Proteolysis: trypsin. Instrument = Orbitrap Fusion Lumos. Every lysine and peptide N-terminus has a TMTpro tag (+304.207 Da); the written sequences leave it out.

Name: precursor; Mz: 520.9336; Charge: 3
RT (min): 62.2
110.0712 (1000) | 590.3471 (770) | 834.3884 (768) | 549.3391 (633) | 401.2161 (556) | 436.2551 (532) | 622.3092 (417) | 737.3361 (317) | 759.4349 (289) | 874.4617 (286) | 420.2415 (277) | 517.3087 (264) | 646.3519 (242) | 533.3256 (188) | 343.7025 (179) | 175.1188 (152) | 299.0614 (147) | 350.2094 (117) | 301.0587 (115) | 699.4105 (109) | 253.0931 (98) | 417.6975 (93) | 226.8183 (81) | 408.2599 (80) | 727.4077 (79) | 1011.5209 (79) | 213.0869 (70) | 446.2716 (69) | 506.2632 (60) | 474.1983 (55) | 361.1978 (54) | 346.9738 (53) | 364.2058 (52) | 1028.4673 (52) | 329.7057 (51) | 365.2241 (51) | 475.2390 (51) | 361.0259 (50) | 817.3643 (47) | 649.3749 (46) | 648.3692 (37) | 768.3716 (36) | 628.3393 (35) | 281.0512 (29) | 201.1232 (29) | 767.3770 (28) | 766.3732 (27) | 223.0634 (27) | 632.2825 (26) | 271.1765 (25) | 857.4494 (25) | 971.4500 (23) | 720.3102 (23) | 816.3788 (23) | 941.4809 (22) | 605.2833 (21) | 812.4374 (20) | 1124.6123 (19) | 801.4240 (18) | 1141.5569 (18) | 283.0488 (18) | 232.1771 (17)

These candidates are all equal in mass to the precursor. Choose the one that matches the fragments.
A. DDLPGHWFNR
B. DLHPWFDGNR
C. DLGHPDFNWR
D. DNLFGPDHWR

C fits best.

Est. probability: 99%
Peaks accounted for: 110.0712: imm H, 175.1188: y1, 213.0869: internal-PD, 361.1978: y2, 364.2058: b4(2+), 417.6975: y6(2+), 420.2415: b1, 474.1983: internal-PDFN, 475.2390: y3, 533.3256: b2, 590.3471: b3, 605.2833: y4-NH3, 622.3092: y4, 699.4105: a4, 720.3102: y5-NH3, 727.4077: b4, 737.3361: y5, 816.3788: y6-H2O, 817.3643: y6-NH3, 834.3884: y6, 971.4500: y7, 1028.4673: y8, 1141.5569: y9
Further peaks fit a co-eluting peptide: MIHDLEATGIR/3 at m/z 520.62, with 446.2716: y4, 517.3087: y5, 549.3391: b2, 646.3519: y6, 759.4349: y7, 801.4240: b4, 874.4617: y8, 1011.5209: y9, 1124.6123: y10